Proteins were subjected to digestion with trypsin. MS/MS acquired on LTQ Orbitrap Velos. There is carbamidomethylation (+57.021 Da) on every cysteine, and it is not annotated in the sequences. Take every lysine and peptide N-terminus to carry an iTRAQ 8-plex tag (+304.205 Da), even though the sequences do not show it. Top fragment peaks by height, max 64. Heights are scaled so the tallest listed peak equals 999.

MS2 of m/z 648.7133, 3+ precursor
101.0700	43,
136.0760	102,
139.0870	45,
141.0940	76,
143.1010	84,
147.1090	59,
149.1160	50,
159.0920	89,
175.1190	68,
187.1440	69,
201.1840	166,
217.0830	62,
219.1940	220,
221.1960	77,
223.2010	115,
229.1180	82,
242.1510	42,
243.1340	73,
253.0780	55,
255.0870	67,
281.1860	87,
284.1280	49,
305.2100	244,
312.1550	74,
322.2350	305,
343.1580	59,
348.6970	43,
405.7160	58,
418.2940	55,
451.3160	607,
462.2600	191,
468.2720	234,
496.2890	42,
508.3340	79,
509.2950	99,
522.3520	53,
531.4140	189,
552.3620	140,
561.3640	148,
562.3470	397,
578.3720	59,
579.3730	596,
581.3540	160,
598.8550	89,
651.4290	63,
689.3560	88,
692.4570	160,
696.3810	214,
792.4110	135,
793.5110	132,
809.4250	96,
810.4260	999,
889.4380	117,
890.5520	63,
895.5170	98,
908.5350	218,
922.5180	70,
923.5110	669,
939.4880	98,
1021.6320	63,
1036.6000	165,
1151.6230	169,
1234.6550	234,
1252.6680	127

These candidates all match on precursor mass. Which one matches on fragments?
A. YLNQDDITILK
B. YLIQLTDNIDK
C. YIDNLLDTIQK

YIDNLLDTIQK, candidate C.

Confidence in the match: very high
Ion assignments: {"Q immonium": 101.0700, "Y immonium": 136.0760, "int(DT)": 217.0830, "int(ID)": 229.1180, "int(IQ)": 242.1510, "intact tag": 305.2100, "int(IDN)": 343.1580, "y_1": 451.3160, "b_1": 468.2720, "y_2-H2O": 561.3640, "y_2-NH3": 562.3470, "y_2": 579.3730, "b_2": 581.3540, "y_3": 692.4570, "b_3": 696.3810, "b_4-H2O": 792.4110, "y_4": 793.5110, "b_4": 810.4260, "a_5": 895.5170, "y_5": 908.5350, "b_5": 923.5110, "y_6": 1021.6320, "b_6": 1036.6000, "b_7": 1151.6230, "b_8-H2O": 1234.6550, "b_8": 1252.6680}